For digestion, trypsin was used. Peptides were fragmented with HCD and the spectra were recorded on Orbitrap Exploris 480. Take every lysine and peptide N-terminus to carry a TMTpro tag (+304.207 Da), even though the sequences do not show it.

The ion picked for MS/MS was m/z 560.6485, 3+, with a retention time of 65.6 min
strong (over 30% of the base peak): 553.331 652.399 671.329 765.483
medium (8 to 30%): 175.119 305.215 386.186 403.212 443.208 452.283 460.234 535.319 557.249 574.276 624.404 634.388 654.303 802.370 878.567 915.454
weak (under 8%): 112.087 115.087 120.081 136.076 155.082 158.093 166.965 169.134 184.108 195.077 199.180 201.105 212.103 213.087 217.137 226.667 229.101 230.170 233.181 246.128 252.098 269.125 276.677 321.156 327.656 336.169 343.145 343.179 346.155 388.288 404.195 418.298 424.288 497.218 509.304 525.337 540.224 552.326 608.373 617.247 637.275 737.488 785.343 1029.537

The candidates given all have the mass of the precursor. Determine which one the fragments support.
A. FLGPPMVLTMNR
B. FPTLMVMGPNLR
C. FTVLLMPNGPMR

Candidate C: FTVLLMPNGPMR. The b and y ion matches total 2 for A, 2 for B and 13 for C.

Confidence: 0.99
Annotation: 175.119 y1+, 403.212 y3+, 460.234 y4+, 574.276 y5+, 671.329 y6+, 336.169 y6++, 802.370 y7+, 915.454 y8+, 452.283 b1+, 553.331 b2+, 652.399 b3+, 765.483 b4+, 878.567 b5+, 158.093 y1-NH3+, 386.186 y3-NH3+, 443.208 y4-NH3+, 557.249 y5-NH3+, 654.303 y6-NH3+, 327.656 y6-NH3++, 785.343 y7-NH3+, 535.319 b2-H2O+, 634.388 b3-H2O+, 424.288 a1+, 525.337 a2+, 624.404 a3+, 737.488 a4+, 155.082 GP internal, 184.108 PN-CO internal, 201.105 MP-CO internal, 212.103 PN internal, 229.101 MP internal, 269.125 PNG internal, 343.145 MPN internal, 497.218 PNGPM internal, 112.087 R-NH3 immonium, 120.081 F immonium, 305.215 whole tag